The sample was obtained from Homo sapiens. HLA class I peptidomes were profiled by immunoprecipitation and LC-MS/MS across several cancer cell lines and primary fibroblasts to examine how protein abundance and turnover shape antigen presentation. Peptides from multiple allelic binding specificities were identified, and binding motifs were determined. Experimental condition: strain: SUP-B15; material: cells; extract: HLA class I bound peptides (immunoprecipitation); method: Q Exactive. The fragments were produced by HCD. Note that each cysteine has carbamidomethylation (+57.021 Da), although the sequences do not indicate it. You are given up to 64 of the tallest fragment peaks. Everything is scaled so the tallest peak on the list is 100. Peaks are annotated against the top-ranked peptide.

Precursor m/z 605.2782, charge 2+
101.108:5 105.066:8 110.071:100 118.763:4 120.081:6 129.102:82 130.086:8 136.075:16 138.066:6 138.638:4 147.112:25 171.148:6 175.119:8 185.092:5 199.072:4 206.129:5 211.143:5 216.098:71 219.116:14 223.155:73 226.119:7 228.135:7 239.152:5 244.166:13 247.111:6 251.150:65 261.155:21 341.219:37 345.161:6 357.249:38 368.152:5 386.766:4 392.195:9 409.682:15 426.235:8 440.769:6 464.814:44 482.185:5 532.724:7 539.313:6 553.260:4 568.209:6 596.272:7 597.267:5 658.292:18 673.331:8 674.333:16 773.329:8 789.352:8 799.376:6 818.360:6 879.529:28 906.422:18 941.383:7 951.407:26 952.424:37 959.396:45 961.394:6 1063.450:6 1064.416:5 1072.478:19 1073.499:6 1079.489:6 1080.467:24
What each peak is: immonium H at 110.071, y1-18 at 129.102, a2 at 223.155, b2 at 251.150, y7 at 959.396, y1 at 147.112, y2 at 261.155, y8 at 1072.478, y5 at 658.292, b6^2+ at 409.682, y3 at 392.195, y1-17 at 130.086, y6 at 773.329, p-18^2+ at 596.272, y7-18 at 941.383, b8 at 1063.450, b5^2+ at 345.161, b6 at 818.360, immonium K at 101.108
Putative peptide: HLWDHEMNK (confidence 99%)
PTMs: none
Chemical formula: C53H76N16O15S
Mass error: +1.8 ppm
Intensity explained: 48%
Species: Homo sapiens
Observed mass: 1208.542 Da
Order not fixed by the main ion series: none